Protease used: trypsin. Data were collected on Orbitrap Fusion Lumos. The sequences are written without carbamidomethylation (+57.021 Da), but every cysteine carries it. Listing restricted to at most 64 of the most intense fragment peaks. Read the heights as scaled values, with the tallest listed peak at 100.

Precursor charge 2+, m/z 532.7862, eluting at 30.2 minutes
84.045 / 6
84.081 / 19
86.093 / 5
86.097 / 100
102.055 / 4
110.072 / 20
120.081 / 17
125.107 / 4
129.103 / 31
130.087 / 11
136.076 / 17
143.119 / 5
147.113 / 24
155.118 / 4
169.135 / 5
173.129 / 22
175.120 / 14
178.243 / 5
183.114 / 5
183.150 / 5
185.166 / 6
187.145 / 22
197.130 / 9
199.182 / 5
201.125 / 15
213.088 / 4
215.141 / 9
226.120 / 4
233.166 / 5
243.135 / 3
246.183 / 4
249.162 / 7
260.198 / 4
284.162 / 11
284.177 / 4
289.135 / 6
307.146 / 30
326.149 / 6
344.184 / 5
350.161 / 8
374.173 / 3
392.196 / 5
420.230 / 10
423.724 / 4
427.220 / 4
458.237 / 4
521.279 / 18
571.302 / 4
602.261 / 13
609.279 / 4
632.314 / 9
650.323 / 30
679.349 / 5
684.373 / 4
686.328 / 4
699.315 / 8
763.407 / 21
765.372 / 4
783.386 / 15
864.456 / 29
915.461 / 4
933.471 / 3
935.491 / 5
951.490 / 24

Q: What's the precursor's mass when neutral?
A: Applying (m/z − 1.00728) × 2 yields 1063.558 Da.

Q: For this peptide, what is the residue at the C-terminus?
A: The residue is lysine (K).

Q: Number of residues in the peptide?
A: The peptide is 9 residues long.

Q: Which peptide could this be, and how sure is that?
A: LSTLETICK [firm]

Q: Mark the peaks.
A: 86.097 [imm L/I] | 129.103 [y1-H2O] | 307.146 [y2] | 650.323 [y5] | 864.456 [y7] | 147.113 [y1] | 951.490 [y8] | 187.145 [int(TL-CO)] | 173.129 [a2] | 763.407 [y6] | 84.081 [imm K-NH3] | 521.279 [y4] | 201.125 [b2] | 284.162 [b3-H2O] | 130.087 [y1-NH3] | 420.230 [y3] | 215.141 [int(TL)] | 632.314 [y5-H2O] | 197.130 [int(TL-H2O)] | 84.045 [imm E-H2O] | 289.135 [y2-H2O] | 344.184 [int(TLE)] | 183.114 [b2-H2O] | 423.724 [y7-H2O 2+] | 102.055 [imm E] | 243.135 [int(LE)] | 933.471 [y8-H2O]
Probably mixed in: STHFEPIPDTWHK/3 at m/z 532.26, with 326.149 [b3] | 571.302 [y4] | 602.261 [b5] | 686.328 [y5] | 699.315 [b6] | 783.386 [y6]